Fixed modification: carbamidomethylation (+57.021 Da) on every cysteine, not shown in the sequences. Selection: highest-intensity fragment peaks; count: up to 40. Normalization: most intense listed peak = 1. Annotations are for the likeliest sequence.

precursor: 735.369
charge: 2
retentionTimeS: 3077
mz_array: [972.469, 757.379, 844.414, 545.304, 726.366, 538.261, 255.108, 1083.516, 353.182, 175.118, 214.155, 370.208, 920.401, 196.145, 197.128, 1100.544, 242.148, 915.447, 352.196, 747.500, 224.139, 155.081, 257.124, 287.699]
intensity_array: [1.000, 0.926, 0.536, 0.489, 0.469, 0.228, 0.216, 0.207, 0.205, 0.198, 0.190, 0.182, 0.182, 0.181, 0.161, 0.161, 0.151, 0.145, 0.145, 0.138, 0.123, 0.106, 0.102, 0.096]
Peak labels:
mz,ion
175.118,y1 +R
545.304,y5
757.379,y7 +PD
844.414,y8 +S
915.447,y9 +A
972.469,y10 +G
1100.544,y11 +Q
242.148,b2 +QL
370.208,b3 +Q
1083.516,y11-NH3
224.139,b2-H2O
352.196,b3-H2O
353.182,b3-NH3
538.261,b5-NH3
214.155,a2
726.366,prec-H2O^2
257.124,int QQ
Putative IDs:
1. QLQQGASPDAEAVR	0.99
Mods: none
Formula: C60H100N20O23
Explained intensity: 83%
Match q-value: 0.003
Specificity: one end was not made by the enzyme

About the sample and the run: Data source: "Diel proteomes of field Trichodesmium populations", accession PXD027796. Conditions of this sample: organism: Trichodesmium; material: colonies of mixed morphology; setting: open ocean surface, subtropical Atlantic; extract: SDS protein extract, tryptic digest. Proteins were cut into peptides with trypsin. What were the spectra measured on? Q Exactive HF.